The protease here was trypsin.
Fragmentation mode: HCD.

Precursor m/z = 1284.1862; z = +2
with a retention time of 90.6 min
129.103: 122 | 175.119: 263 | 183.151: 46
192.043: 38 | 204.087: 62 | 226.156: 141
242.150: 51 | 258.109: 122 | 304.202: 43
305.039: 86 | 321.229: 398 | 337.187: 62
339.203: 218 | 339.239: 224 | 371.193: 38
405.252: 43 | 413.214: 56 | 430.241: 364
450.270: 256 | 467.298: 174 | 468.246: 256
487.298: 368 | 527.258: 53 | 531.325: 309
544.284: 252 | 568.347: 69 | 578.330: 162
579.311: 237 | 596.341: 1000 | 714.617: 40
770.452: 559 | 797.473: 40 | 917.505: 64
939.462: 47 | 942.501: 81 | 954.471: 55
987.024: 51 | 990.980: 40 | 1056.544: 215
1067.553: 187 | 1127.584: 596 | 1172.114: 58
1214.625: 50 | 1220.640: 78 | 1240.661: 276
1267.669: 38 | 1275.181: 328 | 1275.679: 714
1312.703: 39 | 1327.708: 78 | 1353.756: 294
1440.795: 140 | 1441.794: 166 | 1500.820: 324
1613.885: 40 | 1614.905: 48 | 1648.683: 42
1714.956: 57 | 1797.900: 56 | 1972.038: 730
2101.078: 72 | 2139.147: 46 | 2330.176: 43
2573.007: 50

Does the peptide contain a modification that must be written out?
Yes, the peptide is modified: carbamidomethylation on C7.

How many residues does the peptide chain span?
Peptide length = 23 residues.

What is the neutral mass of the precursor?
2566.358 Da [(m/z − 1.00728) × 2].

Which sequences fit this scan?
KPLQEPC[+57.0215]TIFLIANGDLINPASR (secure)

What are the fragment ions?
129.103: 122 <none> | 175.119: 263 <y1> | 183.151: 46 <none>
192.043: 38 <none> | 204.087: 62 <none> | 226.156: 141 <b2>
242.150: 51 <int LQ> | 258.109: 122 <int QE> | 304.202: 43 <none>
305.039: 86 <none> | 321.229: 398 <b3-18> | 337.187: 62 <none>
339.203: 218 <int PLQ> | 339.239: 224 <b3> | 371.193: 38 <int LQE>
405.252: 43 <none> | 413.214: 56 <y4-17> | 430.241: 364 <y4>
450.270: 256 <b4-17> | 467.298: 174 <b4> | 468.246: 256 <int PLQE>
487.298: 368 <none> | 527.258: 53 <y5-17> | 531.325: 309 <none>
544.284: 252 <y5> | 568.347: 69 <a5> | 578.330: 162 <b5-18>
579.311: 237 <b5-17> | 596.341: 1000 <b5> | 714.617: 40 <none>
770.452: 559 <y7> | 797.473: 40 <none> | 917.505: 64 <none>
939.462: 47 <none> | 942.501: 81 <y9> | 954.471: 55 <b8>
987.024: 51 <none> | 990.980: 40 <none> | 1056.544: 215 <y10>
1067.553: 187 <b9> | 1127.584: 596 <y11> | 1172.114: 58 <none>
1214.625: 50 <b10> | 1220.640: 78 <none> | 1240.661: 276 <y12>
1267.669: 38 <none> | 1275.181: 328 <parent-18^2+> | 1275.679: 714 <parent-17^2+>
1312.703: 39 <none> | 1327.708: 78 <b11> | 1353.756: 294 <y13>
1440.795: 140 <b12> | 1441.794: 166 <b12 isotope> | 1500.820: 324 <y14>
1613.885: 40 <none> | 1614.905: 48 <none> | 1648.683: 42 <none>
1714.956: 57 <y16> | 1797.900: 56 <none> | 1972.038: 730 <y18>
2101.078: 72 <y19> | 2139.147: 46 <none> | 2330.176: 43 <none>
2573.007: 50 <none>

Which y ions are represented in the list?
y1, y4, y5, y7, y9, y10, y11, y12, y13, y14, y16, y18 and y19.

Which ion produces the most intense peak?
The peak at m/z 596.341 comes from b5, that is, the first 5 residues (KPLQE), charge 1+.

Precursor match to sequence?
The m/z should be 1284.1861 in theory, so the error is 0.0 ppm.

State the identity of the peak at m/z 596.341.
Ion: b5. m/z: 596.341. Corresponds to the first 5 residues (KPLQE), charge 1+.